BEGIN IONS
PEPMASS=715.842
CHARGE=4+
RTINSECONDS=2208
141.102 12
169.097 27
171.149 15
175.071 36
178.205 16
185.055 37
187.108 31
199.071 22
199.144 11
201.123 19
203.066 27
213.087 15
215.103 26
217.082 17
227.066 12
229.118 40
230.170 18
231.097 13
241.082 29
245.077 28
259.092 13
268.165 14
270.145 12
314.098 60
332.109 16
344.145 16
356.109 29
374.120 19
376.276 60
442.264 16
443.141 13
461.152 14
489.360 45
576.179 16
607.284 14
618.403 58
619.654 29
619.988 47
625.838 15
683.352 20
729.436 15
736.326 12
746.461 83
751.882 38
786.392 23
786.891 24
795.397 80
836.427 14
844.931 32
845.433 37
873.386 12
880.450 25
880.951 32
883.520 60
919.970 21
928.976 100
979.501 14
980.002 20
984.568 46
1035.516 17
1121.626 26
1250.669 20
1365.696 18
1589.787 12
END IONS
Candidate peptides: {"DSEEDVVETPAVSHDEHTHQEIK(+229.16)": 0.99}
Modified residues: a TMT 6/10/11-plex tag on K23 | Protein match: Lipoamide acyltransferase component of branched-chain alpha-keto acid dehydrogenase complex, mitochondrial (Dbt, P53395) | Position in protein: 145-167 | Organism: Mus musculus | Measured neutral mass: 2859.339 Da
Ion assignments: int PA-CO 141.102; int PA 169.097; int VV-CO 171.149; a2+ 175.071; b2-H2O+ 185.055; int VS 187.108; int SE-H2O 199.071; int VV 199.144; int VE-CO 201.123; b2+ 203.066; int ET-H2O 213.087; int DV 215.103; int SE 217.082; int ED-H2O 227.066; int VE 229.118; cleaved tag 230.170; int ET 231.097; int EE-H2O 241.082; int ED 245.077; int EE 259.092; int PAV 268.165; int TPA 270.145; b3-H2O+ 314.098; b3+ 332.109; int EDV 344.145; int EED-H2O 356.109; int EED 374.120; y1+ 376.276; y5++ 442.264; b4-H2O+ 443.141; b4+ 461.152; y2+ 489.360; b5+ 576.179; int PAVSHD 607.284; y3+ 618.403; y14+++ 619.654; y14+++ 13C 619.988; y8++ 625.838; y9++ 683.352; y4-NH3+ 729.436; y4+ 746.461; y10++ 751.882; y11-H2O++ 786.392; y11-NH3++ 786.891; y11++ 795.397; y12++ 844.931; y12++ 13C 845.433; y13++ 880.450; y13++ 13C 880.951; y5+ 883.520; y14-H2O++ 919.970; y14++ 928.976; y15++ 979.501; y15++ 13C 980.002; y6+ 984.568; y16-NH3++ 1035.516; y7+ 1121.626; y8+ 1250.669; y9+ 1365.696; y11+ 1589.787

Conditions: The sample under study is from Mus musculus. Conditions of this sample: run type: fraction series; material: liver; genotype: Hlcs floxed; time: 24 h fasted; tmt mix: eGFP-injected control and iCre-injected Hlcs liver knockout; fraction: 19. Proteolysis: trypsin. MS2 spectra: HCD, acquired on Orbitrap Fusion Lumos.